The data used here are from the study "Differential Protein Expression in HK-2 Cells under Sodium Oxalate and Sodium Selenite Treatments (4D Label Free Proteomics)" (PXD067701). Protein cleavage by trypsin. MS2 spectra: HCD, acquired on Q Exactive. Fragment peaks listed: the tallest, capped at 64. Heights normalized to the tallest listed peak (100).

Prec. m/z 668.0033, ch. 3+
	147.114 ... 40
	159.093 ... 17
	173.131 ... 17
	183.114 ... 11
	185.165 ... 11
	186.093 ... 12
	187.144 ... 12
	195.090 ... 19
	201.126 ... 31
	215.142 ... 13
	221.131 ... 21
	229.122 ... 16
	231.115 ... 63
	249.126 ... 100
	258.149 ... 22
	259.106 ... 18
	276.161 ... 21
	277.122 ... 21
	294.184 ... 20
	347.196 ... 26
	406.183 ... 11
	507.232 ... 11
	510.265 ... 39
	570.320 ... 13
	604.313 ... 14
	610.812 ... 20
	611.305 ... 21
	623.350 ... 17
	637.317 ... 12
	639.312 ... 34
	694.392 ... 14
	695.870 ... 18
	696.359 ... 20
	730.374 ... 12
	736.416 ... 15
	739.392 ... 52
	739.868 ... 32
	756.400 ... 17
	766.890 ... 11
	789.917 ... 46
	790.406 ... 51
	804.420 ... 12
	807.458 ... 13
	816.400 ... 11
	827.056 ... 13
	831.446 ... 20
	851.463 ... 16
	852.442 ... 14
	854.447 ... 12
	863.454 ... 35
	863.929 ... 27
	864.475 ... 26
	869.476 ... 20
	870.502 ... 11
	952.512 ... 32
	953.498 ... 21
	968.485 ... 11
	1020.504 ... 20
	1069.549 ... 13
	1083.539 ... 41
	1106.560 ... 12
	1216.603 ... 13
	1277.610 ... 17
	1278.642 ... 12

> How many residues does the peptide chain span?
Length: 17 residues.

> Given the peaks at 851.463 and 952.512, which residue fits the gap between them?
For a gap of 101.049, the match is threonine (T), with residue mass 101.048.

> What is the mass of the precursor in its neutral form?
The expression (m/z − 1.00728) × 3 evaluates to 2000.988 Da.

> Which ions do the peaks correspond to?
147.114 y1 +K
276.161 y2 +E
347.196 y3 +A
510.265 y4 +Y
623.350 y5 +I
736.416 y6 +L
851.463 y7 +D
952.512 y8 +T
1083.539 y9 +M
610.812 y10 2+ +H
1277.610 y11 +G
639.312 y11 2+
695.870 y12 2+ +I
739.392 y13 2+ +S
789.917 y14 2+ +T
863.454 y15 2+ +F
277.122 b2 +EF
863.929 b15 2+
258.149 y2-H2O
730.374 y13-H2O 2+
854.447 y15-H2O 2+
259.106 b2-H2O
406.183 b3-H2O
507.232 b4-H2O
249.126 a2

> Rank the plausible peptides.
#1 EFFTSIGHMTDLIYAEK, probability 99%

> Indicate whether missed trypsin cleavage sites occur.
Zero.

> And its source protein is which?
Prolyl 4-hydroxylase subunit alpha-2 (P4HA2, O15460), residues 22 to 38.

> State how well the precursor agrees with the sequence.
The expected m/z is 667.9924, making the error +16.3 ppm.

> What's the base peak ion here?
Assignment for m/z 249.126: a2, i.e. the first 2 residues (EF), charge 1+, minus CO.